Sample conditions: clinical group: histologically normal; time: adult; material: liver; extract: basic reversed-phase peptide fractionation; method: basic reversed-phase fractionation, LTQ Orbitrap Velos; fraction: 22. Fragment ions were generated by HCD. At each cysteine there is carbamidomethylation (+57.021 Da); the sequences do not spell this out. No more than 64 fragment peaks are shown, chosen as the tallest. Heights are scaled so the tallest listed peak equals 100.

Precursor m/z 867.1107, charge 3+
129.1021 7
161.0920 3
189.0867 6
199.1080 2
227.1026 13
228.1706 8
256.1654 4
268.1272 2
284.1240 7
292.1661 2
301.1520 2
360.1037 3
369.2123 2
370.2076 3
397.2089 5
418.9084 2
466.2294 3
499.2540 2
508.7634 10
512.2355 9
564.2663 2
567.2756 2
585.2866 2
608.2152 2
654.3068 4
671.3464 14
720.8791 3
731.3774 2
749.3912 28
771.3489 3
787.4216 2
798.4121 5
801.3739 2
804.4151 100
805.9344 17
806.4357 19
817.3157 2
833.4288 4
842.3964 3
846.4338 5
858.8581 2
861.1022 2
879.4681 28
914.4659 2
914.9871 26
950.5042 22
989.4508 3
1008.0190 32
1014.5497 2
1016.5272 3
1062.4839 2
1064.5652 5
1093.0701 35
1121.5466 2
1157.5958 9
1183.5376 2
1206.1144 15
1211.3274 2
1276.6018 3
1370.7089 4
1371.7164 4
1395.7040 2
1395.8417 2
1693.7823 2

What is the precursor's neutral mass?
The calculation (m/z − 1.00728) × 3 returns 2598.310 Da.

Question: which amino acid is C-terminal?
Arginine [R].

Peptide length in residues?
It contains 26 residues.

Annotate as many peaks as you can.
y10 1016.5272
y10(2+) 508.7634
y13(2+) 671.3464
y14(2+) 720.8791
y15(2+) 749.3912
y16(2+) 805.9344
y17(2+) 879.4681
y18(2+) 914.9871
y19(2+) 950.5042
y20(2+) 1008.0190
y21(2+) 1064.5652
y22(2+) 1093.0701
y23(2+) 1157.5958
y24(2+) 1206.1144
y24(3+) 804.4151
y25(3+) 833.4288
b2 189.0867
b6 585.2866
b8 771.3489
b9 842.3964
b10 989.4508
b3-H2O 268.1272
b6-H2O 567.2756
a2 161.0920
parent-H2O(3+) 861.1022
internal PE-CO 199.1080
internal PE 227.1026
internal PEG 284.1240
internal PEGL 397.2089
internal PEGLD 512.2355
y16(2+) M+1 806.4357

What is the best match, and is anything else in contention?
TSPEGLDAAFIGVPLDTGTSNRPGAR, 99%